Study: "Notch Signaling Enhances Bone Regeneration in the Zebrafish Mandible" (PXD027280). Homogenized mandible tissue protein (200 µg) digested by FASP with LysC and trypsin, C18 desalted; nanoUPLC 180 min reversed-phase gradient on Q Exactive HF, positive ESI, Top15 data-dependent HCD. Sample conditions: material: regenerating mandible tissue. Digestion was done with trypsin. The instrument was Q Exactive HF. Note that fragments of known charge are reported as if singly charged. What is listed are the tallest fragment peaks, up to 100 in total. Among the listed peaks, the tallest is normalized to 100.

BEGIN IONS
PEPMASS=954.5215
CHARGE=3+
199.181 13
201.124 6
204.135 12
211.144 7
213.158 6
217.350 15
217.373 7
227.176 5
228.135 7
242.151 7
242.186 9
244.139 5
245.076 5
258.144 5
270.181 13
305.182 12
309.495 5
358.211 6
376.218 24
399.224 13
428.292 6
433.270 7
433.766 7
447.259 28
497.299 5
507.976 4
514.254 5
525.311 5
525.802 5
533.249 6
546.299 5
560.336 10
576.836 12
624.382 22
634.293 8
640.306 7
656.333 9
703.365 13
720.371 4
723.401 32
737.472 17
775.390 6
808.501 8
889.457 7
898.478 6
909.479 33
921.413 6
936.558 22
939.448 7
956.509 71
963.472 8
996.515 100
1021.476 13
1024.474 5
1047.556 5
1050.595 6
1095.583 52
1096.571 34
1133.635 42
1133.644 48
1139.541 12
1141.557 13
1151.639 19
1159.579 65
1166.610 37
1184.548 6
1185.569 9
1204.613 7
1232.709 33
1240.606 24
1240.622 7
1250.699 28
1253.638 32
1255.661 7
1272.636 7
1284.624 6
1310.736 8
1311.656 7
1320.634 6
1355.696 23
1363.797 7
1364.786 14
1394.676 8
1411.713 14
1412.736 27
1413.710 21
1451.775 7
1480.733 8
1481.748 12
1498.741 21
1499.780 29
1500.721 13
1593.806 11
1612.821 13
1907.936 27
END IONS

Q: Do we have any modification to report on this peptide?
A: Nope.

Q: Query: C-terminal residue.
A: Lysine, K.

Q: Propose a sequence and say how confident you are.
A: SRPALVLAGAGGTVLSGTSAVSWYLAATGK - secure, 99%

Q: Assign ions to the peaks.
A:
m/z 201.124: internal TV
m/z 204.135: y2
m/z 213.158: internal LV
m/z 242.151: internal LAG
m/z 244.139: b2
m/z 258.144: internal GTV
m/z 305.182: y3
m/z 358.211: y4-H2O
m/z 376.218: y4
m/z 433.270: b9++
m/z 447.259: y5
m/z 497.299: b11++
m/z 525.311: b5
m/z 525.802: b12++
m/z 560.336: y6
m/z 624.382: b6
m/z 723.401: y7
m/z 737.472: b7
m/z 808.501: b8
m/z 909.479: y8
m/z 936.558: b10
m/z 996.515: y9
m/z 1050.595: b12
m/z 1095.583: y10
m/z 1133.644: b13-H2O
m/z 1151.639: b13
m/z 1166.610: y11
m/z 1232.709: b14-H2O
m/z 1250.699: b14
m/z 1253.638: y12
m/z 1363.797: b15
m/z 1394.676: y14-NH3
m/z 1411.713: y14
m/z 1480.733: y15-H2O
m/z 1481.748: y15-NH3
m/z 1498.741: y15
m/z 1593.806: y16-H2O

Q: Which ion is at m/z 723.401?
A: The peak at m/z 723.401 is assigned to y7, which represents the last 7 residues (YLAATGK), charge 1+.

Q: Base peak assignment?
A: m/z 996.515 corresponds to y9, i.e. the last 9 residues (SWYLAATGK), charge 1+.